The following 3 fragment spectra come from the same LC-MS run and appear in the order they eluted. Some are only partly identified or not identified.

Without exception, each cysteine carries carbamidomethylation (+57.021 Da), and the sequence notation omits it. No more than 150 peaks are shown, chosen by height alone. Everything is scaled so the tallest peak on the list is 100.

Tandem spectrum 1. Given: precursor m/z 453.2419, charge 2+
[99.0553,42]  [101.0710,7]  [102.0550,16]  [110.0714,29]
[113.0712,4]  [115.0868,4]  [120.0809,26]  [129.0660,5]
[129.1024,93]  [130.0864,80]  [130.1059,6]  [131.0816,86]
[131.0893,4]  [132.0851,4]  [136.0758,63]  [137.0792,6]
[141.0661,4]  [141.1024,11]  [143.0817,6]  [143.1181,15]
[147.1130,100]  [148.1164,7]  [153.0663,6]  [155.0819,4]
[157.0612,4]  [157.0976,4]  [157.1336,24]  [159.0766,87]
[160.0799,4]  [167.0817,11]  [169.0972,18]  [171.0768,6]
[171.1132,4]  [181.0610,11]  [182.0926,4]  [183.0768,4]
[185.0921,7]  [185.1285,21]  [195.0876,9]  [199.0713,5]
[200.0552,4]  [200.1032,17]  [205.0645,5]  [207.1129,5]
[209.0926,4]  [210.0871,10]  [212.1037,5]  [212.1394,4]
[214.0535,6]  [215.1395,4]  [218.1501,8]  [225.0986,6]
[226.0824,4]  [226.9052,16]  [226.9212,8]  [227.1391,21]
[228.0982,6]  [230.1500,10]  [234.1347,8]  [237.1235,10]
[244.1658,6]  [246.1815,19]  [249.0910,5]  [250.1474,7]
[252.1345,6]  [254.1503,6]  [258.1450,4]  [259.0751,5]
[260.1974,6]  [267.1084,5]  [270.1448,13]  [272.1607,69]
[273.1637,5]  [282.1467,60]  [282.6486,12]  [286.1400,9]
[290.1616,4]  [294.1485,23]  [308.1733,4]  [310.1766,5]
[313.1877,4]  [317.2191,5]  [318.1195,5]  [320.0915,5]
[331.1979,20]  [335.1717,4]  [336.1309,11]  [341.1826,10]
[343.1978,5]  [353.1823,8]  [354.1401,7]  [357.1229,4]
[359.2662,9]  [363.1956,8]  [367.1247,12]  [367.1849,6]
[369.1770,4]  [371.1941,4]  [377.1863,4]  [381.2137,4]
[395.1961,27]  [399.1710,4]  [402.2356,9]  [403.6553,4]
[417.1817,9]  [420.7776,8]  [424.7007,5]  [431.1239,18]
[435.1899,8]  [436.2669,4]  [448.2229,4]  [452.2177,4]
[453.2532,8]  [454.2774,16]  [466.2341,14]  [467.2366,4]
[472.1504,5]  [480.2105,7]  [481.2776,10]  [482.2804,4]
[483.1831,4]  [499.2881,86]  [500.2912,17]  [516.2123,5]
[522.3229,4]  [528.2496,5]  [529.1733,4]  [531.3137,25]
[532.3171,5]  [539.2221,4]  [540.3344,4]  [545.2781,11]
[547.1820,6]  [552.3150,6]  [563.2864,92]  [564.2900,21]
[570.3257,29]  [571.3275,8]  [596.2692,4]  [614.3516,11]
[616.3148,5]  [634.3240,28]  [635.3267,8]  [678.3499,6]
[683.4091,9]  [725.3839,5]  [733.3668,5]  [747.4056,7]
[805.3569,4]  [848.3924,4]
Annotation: y1 +K = 147.1130 | y2 +M[Oxidation] = 294.1485 | y3 +T = 395.1961 | y4 +A = 466.2341 | y5 +P = 563.2864 | y5 2+ = 282.1467 | y6 +A = 634.3240 | y7 +L = 747.4056 | b2 +SA = 159.0766 | b3 +L = 272.1607 | b4 +A = 343.1978 | y1-H2O = 129.1024 | y1-NH3 = 130.0864 | y2-CH4SO = 230.1500 | y3-CH4SO = 331.1979 | y3-H2O = 377.1863 | y4-CH4SO = 402.2356 | y4-H2O = 448.2229 | y5-CH4SO = 499.2881 | y5-H2O = 545.2781 | y5-CH4SO 2+ = 250.1474 | y6-CH4SO = 570.3257 | y6-H2O = 616.3148 | y7-CH4SO = 683.4091 | b2-H2O = 141.0661 | b3-H2O = 254.1503 | a2 = 131.0816 | a3 = 244.1658 | internal AP-CO = 141.1024 | internal AL-CO = 157.1336 | internal AP = 169.0972 | internal AL = 185.1285 | internal TM[Oxidation] = 249.0910 | internal PAT-H2O = 252.1345 | internal PAT = 270.1448 | internal APAT = 341.1826 | internal PATM[Oxidation] = 417.1817 | y1-H2O iso1 = 130.1059 | y1-NH3 iso1 = 131.0893 | a2 iso1 = 132.0851 | y1 iso1 = 148.1164 | b2 iso1 = 160.0799 | b3 iso1 = 273.1637 | y5 2+ iso1 = 282.6486 | y4 iso1 = 467.2366 | y5-CH4SO iso1 = 500.2912 | y5 iso1 = 564.2900 | y6-CH4SO iso1 = 571.3275 | y6 iso1 = 635.3267
Proposed peptide: SALAPATM[Oxidation]K
Chance of being right: 99%
Calculated monoisotopic mass: 904.4688 Da; Specificity: one end was not made by the enzyme

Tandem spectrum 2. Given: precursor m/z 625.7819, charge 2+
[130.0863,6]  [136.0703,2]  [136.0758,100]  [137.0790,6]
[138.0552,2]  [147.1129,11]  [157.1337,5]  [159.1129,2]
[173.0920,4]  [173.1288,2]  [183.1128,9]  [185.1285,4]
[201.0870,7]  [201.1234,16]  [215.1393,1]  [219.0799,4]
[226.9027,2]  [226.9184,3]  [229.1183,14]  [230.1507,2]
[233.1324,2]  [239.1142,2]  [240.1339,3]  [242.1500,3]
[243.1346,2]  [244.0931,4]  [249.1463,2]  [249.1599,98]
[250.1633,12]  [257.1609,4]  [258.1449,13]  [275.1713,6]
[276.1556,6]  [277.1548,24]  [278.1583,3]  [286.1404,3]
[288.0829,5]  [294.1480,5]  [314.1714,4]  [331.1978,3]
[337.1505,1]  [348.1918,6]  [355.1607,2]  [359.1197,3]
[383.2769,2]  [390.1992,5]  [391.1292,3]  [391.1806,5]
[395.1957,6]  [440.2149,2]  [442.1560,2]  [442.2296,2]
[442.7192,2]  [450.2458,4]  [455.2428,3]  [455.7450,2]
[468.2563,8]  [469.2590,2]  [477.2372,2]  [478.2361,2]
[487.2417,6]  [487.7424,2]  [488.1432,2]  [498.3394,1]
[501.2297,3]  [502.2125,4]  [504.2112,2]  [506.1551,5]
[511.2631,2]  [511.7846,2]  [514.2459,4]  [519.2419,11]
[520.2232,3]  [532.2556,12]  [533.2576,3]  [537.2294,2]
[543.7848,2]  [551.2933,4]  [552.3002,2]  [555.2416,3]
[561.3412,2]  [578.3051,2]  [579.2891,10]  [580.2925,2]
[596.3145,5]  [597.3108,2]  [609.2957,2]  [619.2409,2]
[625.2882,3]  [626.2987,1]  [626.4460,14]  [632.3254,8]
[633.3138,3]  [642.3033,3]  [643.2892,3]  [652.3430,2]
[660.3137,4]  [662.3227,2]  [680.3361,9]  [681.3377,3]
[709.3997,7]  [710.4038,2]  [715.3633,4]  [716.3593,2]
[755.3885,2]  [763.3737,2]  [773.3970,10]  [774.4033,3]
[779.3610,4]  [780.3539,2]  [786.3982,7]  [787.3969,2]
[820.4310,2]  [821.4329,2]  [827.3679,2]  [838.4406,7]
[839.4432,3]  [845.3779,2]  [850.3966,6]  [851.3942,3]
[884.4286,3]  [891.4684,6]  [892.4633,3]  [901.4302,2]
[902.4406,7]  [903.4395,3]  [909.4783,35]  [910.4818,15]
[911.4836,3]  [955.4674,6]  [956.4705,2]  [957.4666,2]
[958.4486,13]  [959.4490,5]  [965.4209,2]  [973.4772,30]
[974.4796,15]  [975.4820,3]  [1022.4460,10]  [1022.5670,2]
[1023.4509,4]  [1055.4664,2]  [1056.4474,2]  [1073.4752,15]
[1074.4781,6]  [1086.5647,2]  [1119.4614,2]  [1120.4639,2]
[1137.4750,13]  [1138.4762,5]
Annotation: y1 +K = 147.1129 | y2 +Q = 275.1713 | y3 +D = 390.1992 | y4 +Q[Deamidated] = 519.2419 | y5 +I = 632.3254 | y6 +M[Oxidation] = 779.3610 | y7 +A = 850.3966 | y8 +N[Deamidated] = 965.4209 | y9 +G = 1022.4460 | y10 +D = 1137.4750 | b2 +ID = 229.1183 | b3 +G = 286.1404 | b6 +N[Deamidated]AM[Oxidation] = 619.2409 | y1-NH3 = 130.0863 | y2-H2O = 257.1609 | y4-H2O = 501.2297 | y4-NH3 = 502.2125 | y6-CH4SO = 715.3633 | y7-CH4SO = 786.3982 | y8-CH4SO = 901.4302 | y9-CH4SO = 958.4486 | y10-CH4SO = 1073.4752 | y10-H2O = 1119.4614 | b6-CH4SO = 555.2416 | a2 = 201.1234 | a3 = 258.1449 | y7-CH4SO iso1 = 787.3969 | y7 iso1 = 851.3942 | y9-CH4SO iso1 = 959.4490 | y9 iso1 = 1023.4509 | y10-CH4SO iso1 = 1074.4781 | y10-H2O iso1 = 1120.4639 | y10 iso1 = 1138.4762
Proposed peptide: IDGN[Deamidated]AM[Oxidation]IQ[Deamidated]DQK
Chance of being right: 80%
Also possible: IDGN[Deamidated]AM[Oxidation]IQDQ[Deamidated]K, probability 20%
From protein: Sodium/calcium exchanger regulatory protein 1 (C4N147)

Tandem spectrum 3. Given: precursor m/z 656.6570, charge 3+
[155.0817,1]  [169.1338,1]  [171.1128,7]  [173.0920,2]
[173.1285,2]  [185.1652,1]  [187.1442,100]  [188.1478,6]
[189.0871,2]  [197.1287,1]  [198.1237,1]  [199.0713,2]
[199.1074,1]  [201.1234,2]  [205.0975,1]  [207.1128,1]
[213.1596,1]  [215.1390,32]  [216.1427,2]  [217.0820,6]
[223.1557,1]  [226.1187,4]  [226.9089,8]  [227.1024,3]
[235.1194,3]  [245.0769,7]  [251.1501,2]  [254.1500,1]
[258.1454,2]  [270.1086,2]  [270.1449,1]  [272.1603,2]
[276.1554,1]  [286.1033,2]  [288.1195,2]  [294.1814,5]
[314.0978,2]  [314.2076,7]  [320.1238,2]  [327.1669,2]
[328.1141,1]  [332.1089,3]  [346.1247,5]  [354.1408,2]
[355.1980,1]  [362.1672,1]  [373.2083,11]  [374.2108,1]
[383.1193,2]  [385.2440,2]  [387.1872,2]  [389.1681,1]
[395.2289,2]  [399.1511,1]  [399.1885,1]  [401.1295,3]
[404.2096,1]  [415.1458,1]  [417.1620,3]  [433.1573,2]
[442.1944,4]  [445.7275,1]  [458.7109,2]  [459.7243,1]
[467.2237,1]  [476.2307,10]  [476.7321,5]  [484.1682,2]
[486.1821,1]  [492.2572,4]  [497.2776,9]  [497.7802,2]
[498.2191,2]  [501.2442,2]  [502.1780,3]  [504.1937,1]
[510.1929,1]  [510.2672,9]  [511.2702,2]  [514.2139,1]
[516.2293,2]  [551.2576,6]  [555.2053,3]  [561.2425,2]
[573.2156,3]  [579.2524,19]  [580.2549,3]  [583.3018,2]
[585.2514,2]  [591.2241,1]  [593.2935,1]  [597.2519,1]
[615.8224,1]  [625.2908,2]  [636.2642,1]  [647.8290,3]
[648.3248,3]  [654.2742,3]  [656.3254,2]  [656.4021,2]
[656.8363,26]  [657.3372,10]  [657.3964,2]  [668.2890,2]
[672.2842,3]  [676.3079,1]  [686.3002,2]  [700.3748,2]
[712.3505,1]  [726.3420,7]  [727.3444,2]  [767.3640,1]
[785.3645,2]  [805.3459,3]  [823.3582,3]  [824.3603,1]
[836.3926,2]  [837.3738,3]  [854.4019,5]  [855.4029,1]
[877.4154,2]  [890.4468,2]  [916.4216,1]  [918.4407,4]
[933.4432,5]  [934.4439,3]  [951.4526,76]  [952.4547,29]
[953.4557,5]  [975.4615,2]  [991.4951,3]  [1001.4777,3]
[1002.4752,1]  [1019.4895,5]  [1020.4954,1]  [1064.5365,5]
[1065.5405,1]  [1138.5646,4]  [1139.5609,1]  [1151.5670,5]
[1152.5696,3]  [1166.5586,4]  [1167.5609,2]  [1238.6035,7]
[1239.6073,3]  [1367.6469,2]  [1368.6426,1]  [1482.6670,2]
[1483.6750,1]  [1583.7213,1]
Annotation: y2 +EK = 276.1554 | y3 +P = 373.2083 | y4 +H = 510.2672 | y5 +D = 625.2908 | y6 +T = 726.3420 | y7 +Q = 854.4019 | y8 +P = 951.4526 | y8 2+ = 476.2307 | y9 +I = 1064.5365 | y10 +S = 1151.5670 | y11 +S = 1238.6035 | y12 +Q[Deamidated] = 1367.6469 | y13 +D = 1482.6670 | y14 +T = 1583.7213 | y16 2+ +VA = 877.4154 | b2 +TI = 215.1390 | b3 +V = 314.2076 | b4 +A = 385.2440 | y2-H2O = 258.1454 | y3-H2O = 355.1980 | y4-H2O = 492.2572 | y7-H2O = 836.3926 | y7-NH3 = 837.3738 | y8-H2O = 933.4432 | y8-H2O 2+ = 467.2237 | b2-H2O = 197.1287 | b7-H2O = 712.3505 | a2 = 187.1442 | internal AT-H2O = 155.0817 | internal VA = 171.1128 | internal AT = 173.0920 | internal SI-CO = 173.1285 | internal IV-CO = 185.1652 | internal TD-CO = 189.0871 | internal PQ-CO = 198.1237 | internal TD-H2O = 199.0713 | internal PE-CO = 199.1074 | internal SI = 201.1234 | internal IV = 213.1596 | internal TD = 217.0820 | internal PQ = 226.1187 | internal PE = 227.1024 | internal HP = 235.1194 | internal DQ[Deamidated] = 245.0769 | internal VAT-H2O = 254.1500 | internal ATD-H2O = 270.1086 | internal VAT = 272.1603 | internal ATD = 288.1195 | internal DQ[Deamidated]S-H2O = 314.0978 | internal PQT = 327.1669 | internal TDQ[Deamidated]-H2O = 328.1141 | internal DQ[Deamidated]S = 332.1089 | internal TDQ[Deamidated] = 346.1247 | internal TDH = 354.1408 | internal VATD = 387.1872 | internal ATDQ[Deamidated] = 417.1620 | internal TDQ[Deamidated]S = 433.1573 | internal PQTD = 442.1944 | internal PQTDH = 579.2524 | internal PQTDHP = 676.3079 | a2 iso1 = 188.1478 | b2 iso1 = 216.1427 | y3 iso1 = 374.2108 | y8 2+ iso1 = 476.7321 | y4 iso1 = 511.2702 | internal PQTDH iso1 = 580.2549 | y6 iso1 = 727.3444 | y7 iso1 = 855.4029 | y8-H2O iso1 = 934.4439 | y8 iso1 = 952.4547 | y8 iso2 = 953.4557 | y9 iso1 = 1065.5405 | y10 iso1 = 1152.5696 | y11 iso1 = 1239.6073 | y12 iso1 = 1368.6426 | y13 iso1 = 1483.6750
Proposed peptide: TIVATDQ[Deamidated]SSIPQTDHPEK
Chance of being right: 99%
Calculated monoisotopic mass: 1966.9484 Da; From protein: Anion exchange protein (Q8I8G6)

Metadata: The sample was sourced from Doryteuthis pealeii. The study examines how extensive ADAR-mediated RNA editing in the squid Doryteuthis pealeii diversifies its proteome. Recoded peptides were measured by quantitative proteomics, together with acetylation, ADP-ribosylation and ubiquitin enrichments and matching abundance runs, to assess effects on protein stability, localization, modifications and activity. Cleavage enzyme: trypsin. The peptide ions were fragmented by HCD; the mass spectrometer was Orbitrap Exploris 480.